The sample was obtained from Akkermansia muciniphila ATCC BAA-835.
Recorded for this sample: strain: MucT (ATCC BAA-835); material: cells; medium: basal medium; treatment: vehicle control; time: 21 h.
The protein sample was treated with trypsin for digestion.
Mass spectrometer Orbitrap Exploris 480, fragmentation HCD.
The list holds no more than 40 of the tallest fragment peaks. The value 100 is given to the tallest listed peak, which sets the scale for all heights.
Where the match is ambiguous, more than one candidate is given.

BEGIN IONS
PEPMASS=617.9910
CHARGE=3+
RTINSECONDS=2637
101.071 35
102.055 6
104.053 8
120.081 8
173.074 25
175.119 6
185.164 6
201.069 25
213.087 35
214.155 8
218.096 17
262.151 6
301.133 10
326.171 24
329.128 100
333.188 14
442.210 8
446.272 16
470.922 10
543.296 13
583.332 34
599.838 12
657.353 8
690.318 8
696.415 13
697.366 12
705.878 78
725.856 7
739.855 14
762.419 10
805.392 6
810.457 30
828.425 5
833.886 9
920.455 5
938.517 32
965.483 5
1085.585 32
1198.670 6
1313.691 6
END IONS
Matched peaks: 175.119 [y1 +R] | 262.151 [y2 +S] | 333.188 [y3 +A] | 446.272 [y4 +L] | 583.332 [y5 +H] | 696.415 [y6 +I] | 810.457 [y7 +N] | 938.517 [y8 +Q] | 1085.585 [y9 +F] | 543.296 [y9^2] | 1198.670 [y10 +I] | 599.838 [y10^2] | 1313.691 [y11 +D] | 657.353 [y11^2] | 705.878 [y12^2 +P] | 762.419 [y13^2 +L] | 201.069 [b2 +(+26)-CA] | 329.128 [b3 +Q] | 442.210 [b4 +L] | 697.366 [y12-17^2] | 173.074 [a2] | 301.133 [a3] | 213.087 [internal PD] | 326.171 [internal LPD] | 101.071 [imm. Q] | 120.081 [imm. F]
Sequence: (+26)-CAQLPDIFQNIHLASR [fairly high]
Modifications: an acetaldehyde adduct on the N-terminus
Calculated monoisotopic mass: 1850.9461 Da
Taxon: Akkermansia muciniphila